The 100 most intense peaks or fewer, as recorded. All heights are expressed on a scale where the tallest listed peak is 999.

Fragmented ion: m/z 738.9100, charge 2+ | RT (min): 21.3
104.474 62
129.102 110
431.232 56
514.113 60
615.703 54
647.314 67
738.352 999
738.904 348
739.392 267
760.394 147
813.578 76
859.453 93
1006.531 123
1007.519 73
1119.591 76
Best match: KTQLFVITDNAAR
Match probability: 0.90
Mods: none
Theoretical neutral mass: 1475.8096 Da
Explained intensity: 19%
Backbone bonds with an ion: 5 of 12
Source protein: Valine--tRNA ligase (valS, A0A4P9C404)
Position in protein: 753-765
Measured neutral mass: 1475.805 Da
Residues the ladder does not order: K1-L4, T8-D9, N10-R13
Peak identities: y(7) (760.39) | y(9) (1006.53) | y(8) (859.45) | y(6) (647.31) | y(4) (431.23)

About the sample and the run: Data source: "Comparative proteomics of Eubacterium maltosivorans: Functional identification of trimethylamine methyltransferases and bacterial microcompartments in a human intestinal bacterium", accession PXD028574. The sample was prepared from Eubacterium maltosivorans. Sample details: material: cells; medium: basal medium with 2.5 g/L peptone and 2.5 g/L yeast extract; time: late exponential phase. The protease used was trypsin. Instrument: Orbitrap Exploris 480; fragmentation: HCD.